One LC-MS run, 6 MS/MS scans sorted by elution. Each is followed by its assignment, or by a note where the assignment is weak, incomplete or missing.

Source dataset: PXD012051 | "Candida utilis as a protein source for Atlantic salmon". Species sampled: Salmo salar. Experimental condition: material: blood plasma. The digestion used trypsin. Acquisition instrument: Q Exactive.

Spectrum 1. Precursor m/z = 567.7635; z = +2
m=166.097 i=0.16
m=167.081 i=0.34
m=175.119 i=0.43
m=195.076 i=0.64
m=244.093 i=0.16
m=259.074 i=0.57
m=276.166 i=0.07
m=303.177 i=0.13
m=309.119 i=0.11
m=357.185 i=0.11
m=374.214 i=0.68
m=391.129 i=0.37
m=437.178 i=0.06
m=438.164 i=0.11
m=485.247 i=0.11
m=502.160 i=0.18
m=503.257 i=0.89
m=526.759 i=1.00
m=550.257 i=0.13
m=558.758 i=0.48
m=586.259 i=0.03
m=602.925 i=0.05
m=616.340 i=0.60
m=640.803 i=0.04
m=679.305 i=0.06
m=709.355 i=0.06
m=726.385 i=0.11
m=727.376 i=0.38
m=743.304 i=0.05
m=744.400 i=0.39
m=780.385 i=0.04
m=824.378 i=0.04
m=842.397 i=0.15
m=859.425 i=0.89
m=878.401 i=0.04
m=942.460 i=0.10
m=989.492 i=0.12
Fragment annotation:
- 175.12: y1 +R
- 303.18: y2 +Q
- 374.21: y3 +A
- 503.26: y4 +E
- 616.34: y5 +L
- 744.40: y6 +Q
- 859.43: y7 +D
- 391.13: b3 +QM(ox)D
- 357.19: y3-NH3
- 485.25: y4-H2O
- 726.39: y6-H2O
- 727.38: y6-NH3
- 842.40: y7-NH3
- 942.46: y8-CH4SO
- 259.07: b2-NH3
- 502.16: b4-NH3
- 743.30: b6-H2O
- 558.76: precursor-H2O²⁺
- 244.09: internal DQ
Hits: {"QM(ox)DQLEAQR": "high"}
Elemental formula: C44H75N15O18S
Monoisotopic mass: 1133.5135 Da
Share of listed intensity explained: 69%

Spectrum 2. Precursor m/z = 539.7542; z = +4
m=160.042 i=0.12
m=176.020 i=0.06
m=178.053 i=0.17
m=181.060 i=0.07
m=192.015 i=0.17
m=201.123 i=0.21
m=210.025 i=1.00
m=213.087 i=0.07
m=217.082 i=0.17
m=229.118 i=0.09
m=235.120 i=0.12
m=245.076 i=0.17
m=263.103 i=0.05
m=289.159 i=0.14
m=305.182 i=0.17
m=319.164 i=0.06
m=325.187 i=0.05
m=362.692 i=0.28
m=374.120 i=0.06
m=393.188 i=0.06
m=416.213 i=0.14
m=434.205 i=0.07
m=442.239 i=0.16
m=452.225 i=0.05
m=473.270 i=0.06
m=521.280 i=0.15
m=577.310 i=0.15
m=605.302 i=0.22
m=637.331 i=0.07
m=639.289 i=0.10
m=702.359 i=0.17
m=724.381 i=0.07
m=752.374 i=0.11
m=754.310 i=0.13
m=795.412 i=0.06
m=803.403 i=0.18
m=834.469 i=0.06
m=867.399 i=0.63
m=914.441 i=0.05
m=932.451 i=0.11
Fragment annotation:
- 305.18: y3 +GTK
- 702.36: y6 +YPH
- 803.40: y7 +T
- 932.45: y8 +E
- 229.12: b2 +LD
- 442.24: b4 +RG
- 605.30: b5 +Y
- 752.37: b6 +F
- 867.40: b7 +D
- 434.21: b7²⁺
- 521.28: y5-H2O
- 914.44: y8-H2O
- 201.12: a2
- 577.31: a5
- 724.38: a6
- 374.12: internal DEE
- 393.19: internal PHGT
Hits: {"LDRGYFDLDEETYPHGTK": "high"}
Elemental formula: C96H138N24O33
Monoisotopic mass: 2154.9858 Da
Share of listed intensity explained: 44%

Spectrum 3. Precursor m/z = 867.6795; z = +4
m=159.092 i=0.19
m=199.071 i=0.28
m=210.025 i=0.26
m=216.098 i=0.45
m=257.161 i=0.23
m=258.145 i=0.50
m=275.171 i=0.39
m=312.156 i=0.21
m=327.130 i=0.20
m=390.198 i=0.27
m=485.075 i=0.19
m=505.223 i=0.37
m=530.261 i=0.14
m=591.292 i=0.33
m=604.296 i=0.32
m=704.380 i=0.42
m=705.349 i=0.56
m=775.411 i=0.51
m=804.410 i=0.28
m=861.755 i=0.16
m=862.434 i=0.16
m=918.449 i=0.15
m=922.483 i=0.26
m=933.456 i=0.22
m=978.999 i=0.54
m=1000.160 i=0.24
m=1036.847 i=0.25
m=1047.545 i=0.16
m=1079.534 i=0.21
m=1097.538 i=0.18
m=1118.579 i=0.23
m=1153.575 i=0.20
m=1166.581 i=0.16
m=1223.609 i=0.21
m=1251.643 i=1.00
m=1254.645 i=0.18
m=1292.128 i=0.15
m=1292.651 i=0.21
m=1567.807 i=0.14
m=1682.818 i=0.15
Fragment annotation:
- 275.17: y2 +QK
- 390.20: y3 +D
- 505.22: y4 +D
- 604.30: y5 +V
- 705.35: y6 +T
- 804.41: y7 +V
- 933.46: y8 +E
- 979.00: y17²⁺
- 1223.61: y21²⁺
- 1292.13: y22²⁺ +H
- 861.76: y22³⁺
- 216.10: b2 +TN
- 918.45: b16²⁺
- 257.16: y2-H2O
- 258.15: y2-NH3
- 199.07: b2-NH3
- 327.13: b3-NH3
- 159.09: imm. W
Hits: {"TNQQGAVWHDFNLPNLDRDITVEVTVDDQK": "fairly high"}
Elemental formula: C150H231N43O52
Monoisotopic mass: 3466.6753 Da
Share of listed intensity explained: 49%

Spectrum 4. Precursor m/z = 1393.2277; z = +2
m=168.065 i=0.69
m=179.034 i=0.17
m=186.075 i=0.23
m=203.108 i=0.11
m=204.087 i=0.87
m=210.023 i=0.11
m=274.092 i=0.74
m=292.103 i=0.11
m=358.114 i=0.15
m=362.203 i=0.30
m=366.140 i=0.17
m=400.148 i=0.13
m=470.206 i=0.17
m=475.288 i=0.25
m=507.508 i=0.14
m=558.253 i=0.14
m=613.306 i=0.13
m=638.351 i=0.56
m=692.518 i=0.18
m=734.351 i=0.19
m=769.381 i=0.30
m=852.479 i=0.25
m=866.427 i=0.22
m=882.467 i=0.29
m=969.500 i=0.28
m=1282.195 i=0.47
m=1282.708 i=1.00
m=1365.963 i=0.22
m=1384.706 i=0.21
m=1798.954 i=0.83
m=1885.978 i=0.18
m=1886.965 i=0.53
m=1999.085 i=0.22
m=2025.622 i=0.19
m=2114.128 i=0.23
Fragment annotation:
- 362.20: y4
- 475.29: y5 +L
- 638.35: y6 +Y
- 852.48: y8 +TL
- 1798.95: y17
- 1885.98: y18 +S
- 1999.09: y19 +L
- 769.38: b7-H2O
- 882.47: b8-H2O
- 969.50: b9-H2O
- 1384.71: precursor-NH3²⁺
Hits: {"QKDSNTLLSPMNTFGSLVTLYLGASK": "fairly high"}
Elemental formula: C123H201N31O40S
Monoisotopic mass: 2784.4368 Da
Share of listed intensity explained: 34%

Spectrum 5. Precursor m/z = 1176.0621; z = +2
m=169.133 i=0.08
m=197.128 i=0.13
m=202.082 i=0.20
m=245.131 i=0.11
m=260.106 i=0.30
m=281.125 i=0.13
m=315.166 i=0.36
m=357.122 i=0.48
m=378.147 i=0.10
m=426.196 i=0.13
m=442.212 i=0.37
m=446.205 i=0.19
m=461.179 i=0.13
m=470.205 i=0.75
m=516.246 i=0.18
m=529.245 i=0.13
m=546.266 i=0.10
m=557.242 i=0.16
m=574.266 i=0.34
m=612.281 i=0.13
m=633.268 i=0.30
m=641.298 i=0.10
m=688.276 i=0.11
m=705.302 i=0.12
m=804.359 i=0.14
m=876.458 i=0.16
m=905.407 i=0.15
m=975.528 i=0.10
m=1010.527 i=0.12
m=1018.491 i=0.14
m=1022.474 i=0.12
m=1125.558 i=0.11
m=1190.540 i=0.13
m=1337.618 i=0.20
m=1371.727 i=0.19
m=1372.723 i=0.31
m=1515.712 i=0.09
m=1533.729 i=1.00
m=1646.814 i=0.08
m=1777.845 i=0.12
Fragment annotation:
- 641.30: y5
- 804.36: y6 +Y
- 905.41: y7 +T
- 1018.49: y8 +L
- 1190.54: y10 +GD
- 1337.62: y11 +F
- 1533.73: y13 +PV
- 1646.81: y14 +I
- 1777.85: y15 +M
- 260.11: b2 +MQ
- 461.18: b4 +SN
- 574.27: b5 +I
- 705.30: b6 +M
- 1515.71: y13-H2O
- 557.24: b5-NH3
- 688.28: b6-NH3
- 315.17: internal SNI
- 446.21: internal SNIM
- 516.25: internal PVFGD
Hits: {"MQSNIMIPVFGDLTYEFSMK": "high"}
Elemental formula: C106H163N23O31S3
Monoisotopic mass: 2350.1047 Da
Share of listed intensity explained: 49%

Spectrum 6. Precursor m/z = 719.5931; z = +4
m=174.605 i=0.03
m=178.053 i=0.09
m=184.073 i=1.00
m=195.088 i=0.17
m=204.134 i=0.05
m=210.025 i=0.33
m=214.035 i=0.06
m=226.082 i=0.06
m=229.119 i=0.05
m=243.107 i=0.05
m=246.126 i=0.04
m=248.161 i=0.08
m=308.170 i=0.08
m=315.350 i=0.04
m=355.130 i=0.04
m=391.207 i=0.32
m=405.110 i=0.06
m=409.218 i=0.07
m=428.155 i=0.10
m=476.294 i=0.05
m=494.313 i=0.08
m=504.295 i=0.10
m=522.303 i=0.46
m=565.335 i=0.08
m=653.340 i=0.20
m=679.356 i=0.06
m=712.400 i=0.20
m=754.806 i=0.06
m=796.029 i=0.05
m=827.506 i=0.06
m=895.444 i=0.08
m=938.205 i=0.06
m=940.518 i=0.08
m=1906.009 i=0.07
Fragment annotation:
- 248.16: y2 +TK
- 565.34: y5 +GFL
- 712.40: y6 +F
- 940.52: y8 +DL
- 653.34: y11²⁺ +HLD
- 195.09: b2 +HG
- 308.17: b3 +I
- 409.22: b4 +T
- 522.30: b5 +I
- 391.21: b4-H2O
- 504.30: b5-H2O
- 229.12: internal ID
- 243.11: internal NQ
Hits: {"HGITIM(ox)NQIDDC(cam)VGHLDDLFGFLTK": "medium", "HGITIMNQIDDC(cam)VGH(ox)LDDLFGFLTK": "very low"}
The doubt is over which residue is modified.